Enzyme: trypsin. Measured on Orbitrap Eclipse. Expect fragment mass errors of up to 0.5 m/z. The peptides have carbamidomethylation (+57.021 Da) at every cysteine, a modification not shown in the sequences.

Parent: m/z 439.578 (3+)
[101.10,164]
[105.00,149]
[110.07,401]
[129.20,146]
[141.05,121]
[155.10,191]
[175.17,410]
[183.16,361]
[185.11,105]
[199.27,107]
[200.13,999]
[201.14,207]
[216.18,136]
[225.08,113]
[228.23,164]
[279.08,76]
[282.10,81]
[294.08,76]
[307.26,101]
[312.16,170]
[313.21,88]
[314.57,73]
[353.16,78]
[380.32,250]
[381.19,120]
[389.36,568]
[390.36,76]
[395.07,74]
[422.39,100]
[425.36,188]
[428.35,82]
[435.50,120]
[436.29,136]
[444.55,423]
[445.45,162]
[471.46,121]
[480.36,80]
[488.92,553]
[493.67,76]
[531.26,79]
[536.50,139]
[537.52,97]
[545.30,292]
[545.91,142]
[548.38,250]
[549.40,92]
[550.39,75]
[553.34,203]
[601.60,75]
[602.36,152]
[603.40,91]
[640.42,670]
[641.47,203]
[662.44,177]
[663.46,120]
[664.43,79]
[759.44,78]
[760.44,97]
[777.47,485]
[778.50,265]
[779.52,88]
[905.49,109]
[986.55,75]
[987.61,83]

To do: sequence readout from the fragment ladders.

A precursor at m/z 439.578 with charge 3+ means a neutral mass of 1315.712 Da.

y ladder (C-terminus first), start = water + proton (19.018):
y1 175.17: +156.15 = R
y2 312.16: +136.99 = H
y3 425.36: +113.20 = L/I
y4 553.34: +127.98 = K/Q
y5 640.42: +87.08 = S
y6 777.47: +137.05 = H
y7 905.49: +128.02 = K/Q
MH+ - last y ion: 411.23 = an unassigned stretch

So far the sequence reads [gap 411.23](K/Q)HS(K/Q)LHR, with masses in place of the unread parts. Each L may be isoleucine.

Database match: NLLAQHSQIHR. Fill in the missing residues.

- NLLA: calculated 411.248, observed 411.23
Whole peptide: calculated 1315.711 Da, measured 1315.712.

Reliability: 0.99
Identified fragments:
110.07: immonium H
175.17: y1
200.13: a2
228.23: b2
312.16: y2
389.36: y6^2+
425.36: y3
488.92: y8^2+
545.30: y9^2+
553.34: y4
640.42: y5
641.47: y5 isotope
759.44: y6-H2O
760.44: y6-NH3
777.47: y6
778.50: y6 isotope
905.49: y7
987.61: b9-H2O